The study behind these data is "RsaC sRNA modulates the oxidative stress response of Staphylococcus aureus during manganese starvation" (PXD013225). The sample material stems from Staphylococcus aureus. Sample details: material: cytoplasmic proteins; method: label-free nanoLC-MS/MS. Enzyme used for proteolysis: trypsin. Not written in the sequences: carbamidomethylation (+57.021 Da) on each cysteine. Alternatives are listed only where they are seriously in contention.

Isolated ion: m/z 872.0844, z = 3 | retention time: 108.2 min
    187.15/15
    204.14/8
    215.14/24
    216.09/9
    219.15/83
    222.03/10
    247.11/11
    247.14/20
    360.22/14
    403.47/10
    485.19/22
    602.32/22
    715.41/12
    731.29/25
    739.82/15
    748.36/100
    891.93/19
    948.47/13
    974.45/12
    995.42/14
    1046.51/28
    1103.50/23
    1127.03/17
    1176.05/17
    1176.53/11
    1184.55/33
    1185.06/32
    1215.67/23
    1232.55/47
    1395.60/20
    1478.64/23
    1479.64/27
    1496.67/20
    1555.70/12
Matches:
  FVDNNEINIDHTGVSDELGGQGVGK [probable]
Chemical formula: C110H172N32O42; Theoretical neutral mass: 2613.2307 Da; Precursor error: +0.3 ppm; Cleavages seen: 9 of 24; Neutral mass: 2613.231 Da; Stretches of unproven order: F1-V2, N4-E6, N8-V14, S15-E17, G19-Q21, G22-V23, G24-K25
Assigned peaks:
204.14,y2+
219.15,a2+
247.14,b2+
360.22,y4+
602.32,y7+
715.41,y8+
891.93,y18++
948.47,y19++
1046.51,y11+
1127.03,y22++
1176.05,y23-NH3++
1184.55,y23++
1395.60,b12-NH3+